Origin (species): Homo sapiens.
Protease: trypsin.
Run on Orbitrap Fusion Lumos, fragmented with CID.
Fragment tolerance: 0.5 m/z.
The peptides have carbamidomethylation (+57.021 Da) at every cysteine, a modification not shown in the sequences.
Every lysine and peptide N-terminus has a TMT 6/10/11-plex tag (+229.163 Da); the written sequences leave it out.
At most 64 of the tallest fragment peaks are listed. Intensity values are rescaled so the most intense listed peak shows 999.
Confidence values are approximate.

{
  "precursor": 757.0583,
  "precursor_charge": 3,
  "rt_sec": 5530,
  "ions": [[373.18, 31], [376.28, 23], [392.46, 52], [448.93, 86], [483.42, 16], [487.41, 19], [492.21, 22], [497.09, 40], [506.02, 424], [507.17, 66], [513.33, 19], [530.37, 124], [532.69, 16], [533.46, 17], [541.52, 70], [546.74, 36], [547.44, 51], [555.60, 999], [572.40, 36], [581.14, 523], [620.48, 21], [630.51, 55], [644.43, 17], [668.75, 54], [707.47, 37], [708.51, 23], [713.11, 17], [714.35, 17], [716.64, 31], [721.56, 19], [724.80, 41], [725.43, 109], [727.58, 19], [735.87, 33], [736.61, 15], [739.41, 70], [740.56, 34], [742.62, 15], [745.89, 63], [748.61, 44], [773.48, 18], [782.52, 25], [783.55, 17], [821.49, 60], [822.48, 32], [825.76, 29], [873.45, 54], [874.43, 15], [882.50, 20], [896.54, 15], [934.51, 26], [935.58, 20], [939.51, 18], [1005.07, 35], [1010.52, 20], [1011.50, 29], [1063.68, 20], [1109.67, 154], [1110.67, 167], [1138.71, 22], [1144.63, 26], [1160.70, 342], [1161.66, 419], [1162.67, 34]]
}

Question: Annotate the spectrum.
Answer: 376.28 is y3-NH3, 448.93 is b6++, 506.02 is b7++, 555.60 is b8++, 581.14 is y10++, 620.48 is y5, 630.51 is y11++, 707.47 is y6, 821.49 is y7, 822.48 is y7 isotope, 934.51 is y8, 1109.67 is b8, 1160.70 is y10

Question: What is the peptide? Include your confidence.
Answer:
1) HQSSNLNVPELNSINMSR	99%

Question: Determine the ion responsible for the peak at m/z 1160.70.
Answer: m/z 1160.70 is y10: the last 10 residues (PELNSINMSR), charge 1+.

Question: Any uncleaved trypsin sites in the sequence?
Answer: Zero missed sites.